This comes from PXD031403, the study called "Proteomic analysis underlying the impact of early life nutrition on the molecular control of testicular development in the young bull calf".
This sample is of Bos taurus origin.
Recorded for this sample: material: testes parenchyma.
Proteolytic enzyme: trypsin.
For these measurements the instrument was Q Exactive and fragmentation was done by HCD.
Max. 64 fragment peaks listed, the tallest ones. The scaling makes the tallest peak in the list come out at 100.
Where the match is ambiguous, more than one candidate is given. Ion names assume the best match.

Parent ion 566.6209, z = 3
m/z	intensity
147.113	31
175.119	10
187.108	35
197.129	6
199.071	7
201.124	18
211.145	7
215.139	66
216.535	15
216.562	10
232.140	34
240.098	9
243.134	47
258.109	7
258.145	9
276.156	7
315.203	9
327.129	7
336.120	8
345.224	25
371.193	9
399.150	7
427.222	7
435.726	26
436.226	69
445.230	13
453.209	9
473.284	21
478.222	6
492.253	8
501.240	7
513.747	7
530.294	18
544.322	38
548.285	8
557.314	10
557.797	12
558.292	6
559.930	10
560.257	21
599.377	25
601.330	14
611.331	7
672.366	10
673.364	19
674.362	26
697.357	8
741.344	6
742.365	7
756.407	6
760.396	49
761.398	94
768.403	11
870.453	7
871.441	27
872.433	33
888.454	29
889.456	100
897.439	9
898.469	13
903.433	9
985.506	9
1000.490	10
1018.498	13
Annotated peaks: 147.113 is y1 | 315.203 is y3 | 530.294 is y6 | 601.330 is y7 | 672.366 is y8 | 697.357 is b7 | 768.403 is b8 | 897.439 is b9 | 513.747 is b10²⁺ | 201.124 is y2-NH3
Proposed sequence: APRGDVTAEEAAGASPAK
Confidence: 0.90
Molecular formula: C70H116N22O27
Mass error: +1.7 ppm
Explained intensity: 11%
Protein match: MARCKS-related protein (MARCKSL1, Q0VBZ9)
Measured neutral mass: 1696.841 Da
Another precursor seems to contribute: LEQSEAQLGR (2+, m/z 565.79): 175.119 is y1 | 232.140 is y2 | 243.134 is b2 | 345.224 is y3 | 371.193 is b3 | 473.284 is y4 | 544.322 is y5 | 673.364 is y6 | 760.396 is y7 | 888.454 is y8